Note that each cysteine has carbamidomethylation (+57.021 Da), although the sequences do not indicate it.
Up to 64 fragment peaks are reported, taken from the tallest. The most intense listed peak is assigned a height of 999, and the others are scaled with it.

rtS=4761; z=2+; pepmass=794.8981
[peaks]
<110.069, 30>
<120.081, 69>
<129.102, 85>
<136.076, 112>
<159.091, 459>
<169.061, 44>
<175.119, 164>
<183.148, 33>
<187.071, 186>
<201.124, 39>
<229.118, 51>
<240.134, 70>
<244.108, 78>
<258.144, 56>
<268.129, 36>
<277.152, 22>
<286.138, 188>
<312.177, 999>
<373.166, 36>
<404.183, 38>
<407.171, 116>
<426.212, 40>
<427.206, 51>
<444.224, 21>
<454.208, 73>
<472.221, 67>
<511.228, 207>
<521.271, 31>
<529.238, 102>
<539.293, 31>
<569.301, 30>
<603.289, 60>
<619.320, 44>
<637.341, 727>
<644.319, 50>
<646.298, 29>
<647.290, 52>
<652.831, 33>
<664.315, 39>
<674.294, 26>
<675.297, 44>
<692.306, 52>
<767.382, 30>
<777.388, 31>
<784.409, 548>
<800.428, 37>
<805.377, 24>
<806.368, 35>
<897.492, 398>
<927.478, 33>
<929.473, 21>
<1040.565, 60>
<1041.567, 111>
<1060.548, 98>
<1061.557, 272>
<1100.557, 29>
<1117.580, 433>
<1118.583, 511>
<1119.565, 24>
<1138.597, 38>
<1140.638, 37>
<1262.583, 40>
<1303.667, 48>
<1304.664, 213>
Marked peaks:
110.069	immonium H
120.081	immonium F
136.076	immonium Y
159.091	immonium W
169.061	b2-H2O+
175.119	y1+
187.071	b2+
201.124	internal LD-CO
229.118	internal LD
244.108	internal WG
258.144	a3+
268.129	b3-H2O+
277.152	internal YL
286.138	b3+
312.177	y2+
407.171	internal WGY
427.206	y3+
444.224	a4+
454.208	b4-H2O+
472.221	b4+
511.228	b5-H2O+
529.238	b5+
619.320	y5-H2O+
637.341	y5+
674.294	b6-H2O+
692.306	b6+
767.382	y6-NH3+
777.388	a7+
784.409	y6+
805.377	b7+
897.492	y7+
1060.548	y8+
1100.557	y9-NH3+
1117.580	y9+
1118.583	y9+ 13C
1303.667	y10+
Candidate peptides:
* EGVWGYLFPLDHR 99%
Mass error: -1.1 ppm; Matched intensity: 79%; Backbone bonds with an ion: 10 of 12; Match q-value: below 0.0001; Protein: Uncharacterized protein (SMACR_00634, A0A8S8ZTG5); Position in protein: 131-143; Residues the ladder does not order: E1-G2, P9-L10

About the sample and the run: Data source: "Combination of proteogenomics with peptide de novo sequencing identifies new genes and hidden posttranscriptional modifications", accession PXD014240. The origin of the sample is Sordaria macrospora. Conditions of this sample: strain: R19027 (wild type); genotype: wild type; genome: PRJNA391581; material: mycelium; time: 7 days; medium: BMM liquid medium; method: trypsin digestion, pH 8. Digestion enzyme: trypsin.